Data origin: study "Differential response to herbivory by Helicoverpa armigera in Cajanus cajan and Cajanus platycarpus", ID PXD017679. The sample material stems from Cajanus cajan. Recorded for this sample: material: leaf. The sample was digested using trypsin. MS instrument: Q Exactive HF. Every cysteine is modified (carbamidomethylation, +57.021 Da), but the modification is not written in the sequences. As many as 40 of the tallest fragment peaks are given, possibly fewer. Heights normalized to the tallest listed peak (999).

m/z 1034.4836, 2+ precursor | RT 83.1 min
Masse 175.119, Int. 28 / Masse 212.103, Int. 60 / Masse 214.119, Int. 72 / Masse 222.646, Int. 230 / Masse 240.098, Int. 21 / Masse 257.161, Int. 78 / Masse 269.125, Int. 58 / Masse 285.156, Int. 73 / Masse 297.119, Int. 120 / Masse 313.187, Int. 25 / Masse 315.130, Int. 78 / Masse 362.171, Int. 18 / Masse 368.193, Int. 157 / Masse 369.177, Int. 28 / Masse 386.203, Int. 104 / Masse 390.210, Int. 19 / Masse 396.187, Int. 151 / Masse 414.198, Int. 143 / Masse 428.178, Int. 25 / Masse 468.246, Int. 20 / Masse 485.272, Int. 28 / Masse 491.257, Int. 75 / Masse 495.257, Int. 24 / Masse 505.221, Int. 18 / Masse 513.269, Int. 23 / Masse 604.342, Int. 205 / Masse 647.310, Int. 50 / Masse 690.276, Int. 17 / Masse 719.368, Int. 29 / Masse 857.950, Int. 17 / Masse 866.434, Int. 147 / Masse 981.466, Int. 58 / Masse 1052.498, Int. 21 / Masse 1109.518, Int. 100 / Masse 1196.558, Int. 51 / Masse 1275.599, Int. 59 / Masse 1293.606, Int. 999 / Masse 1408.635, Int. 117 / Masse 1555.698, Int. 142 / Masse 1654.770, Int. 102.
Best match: EAGGVVFDPSGADFDITSQR
Assignment confidence: firm, 99%
Alternatives: n/a
Modified residues: none
Elemental formula: C89H134N24O33
Precursor error: -0.9 ppm
Cleavages seen: 15 of 19
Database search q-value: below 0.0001
Protein match: Inositol-1-monophosphatase (KK1_017219, A0A151T6N2)
Protein positions: 248-267
Protein's organism: Cajanus cajan
Order not fixed by the main ion series: E1-G4, S18-Q19
Fragment ions:
ion	m/z
y12	1293.606
y5	604.342
b5-H2O	396.187
y7	866.434
b5	414.198
y14	1555.698
b4-H2O	297.119
y13	1408.635
a5	386.203
y15	1654.770
y10	1109.518
b4	315.130
y4	491.257
int AGGV	285.156
int GGV	214.119
y12-H2O	1275.599
y8	981.466
y11	1196.558
y12(2+)	647.310
y6	719.368
a6	485.272
y1	175.119
int PSGAD	428.178
int GGVV	313.187
b6-H2O	495.257
b6	513.269
b3-H2O	240.098
y9	1052.498
y3	390.210
int VFD	362.171